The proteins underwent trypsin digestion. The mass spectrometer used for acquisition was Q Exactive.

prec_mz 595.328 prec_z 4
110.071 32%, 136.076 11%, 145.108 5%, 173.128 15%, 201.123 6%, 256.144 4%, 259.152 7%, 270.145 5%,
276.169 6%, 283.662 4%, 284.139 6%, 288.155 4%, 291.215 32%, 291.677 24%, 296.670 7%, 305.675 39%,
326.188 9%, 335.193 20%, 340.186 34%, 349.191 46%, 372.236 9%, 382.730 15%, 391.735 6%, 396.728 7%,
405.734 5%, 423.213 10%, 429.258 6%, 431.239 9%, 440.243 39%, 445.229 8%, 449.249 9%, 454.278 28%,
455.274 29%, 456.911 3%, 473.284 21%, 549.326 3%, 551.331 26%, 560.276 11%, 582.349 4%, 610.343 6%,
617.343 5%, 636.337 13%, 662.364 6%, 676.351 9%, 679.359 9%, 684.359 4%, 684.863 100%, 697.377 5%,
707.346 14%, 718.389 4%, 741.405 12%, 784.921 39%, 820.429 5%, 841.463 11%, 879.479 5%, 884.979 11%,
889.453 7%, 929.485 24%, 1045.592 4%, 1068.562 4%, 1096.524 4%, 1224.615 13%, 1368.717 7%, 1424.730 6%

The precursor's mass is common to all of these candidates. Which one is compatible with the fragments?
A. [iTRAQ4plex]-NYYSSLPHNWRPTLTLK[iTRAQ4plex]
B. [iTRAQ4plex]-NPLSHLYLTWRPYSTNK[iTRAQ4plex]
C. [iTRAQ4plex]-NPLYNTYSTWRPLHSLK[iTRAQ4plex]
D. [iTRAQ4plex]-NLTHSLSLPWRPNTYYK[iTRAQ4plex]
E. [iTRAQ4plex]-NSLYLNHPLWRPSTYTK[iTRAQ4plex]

Candidate D: [iTRAQ4plex]-NLTHSLSLPWRPNTYYK[iTRAQ4plex].

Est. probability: 99%
Peak annotations:
y1: 291.215
y2: 454.278
y3: 617.343
y4: 718.389
y6: 929.485
y8++: 636.337
y9: 1368.717
y9++: 684.863
y9+++: 456.911
y10++: 741.405
y11++: 784.921
y12++: 841.463
y13++: 884.979
b1: 259.152
b2: 372.236
b3: 473.284
b4: 610.343
b4++: 305.675
b5: 697.377
b5++: 349.191
b6++: 405.734
b7++: 449.249
y7-NH3: 1068.562
y9-NH3++: 676.351
b3-H2O: 455.274
b4-H2O++: 296.670
b5-H2O: 679.359
b5-H2O++: 340.186
b6-H2O++: 396.728
b7-H2O: 879.479
b7-H2O++: 440.243
a4: 582.349
internal SL-CO: 173.128
internal SL: 201.123
internal PW-CO: 256.144
internal SLS-H2O: 270.145
internal PW: 284.139
internal SLS: 288.155
Imm-H: 110.071
Imm-Y: 136.076
cleaved tag: 145.108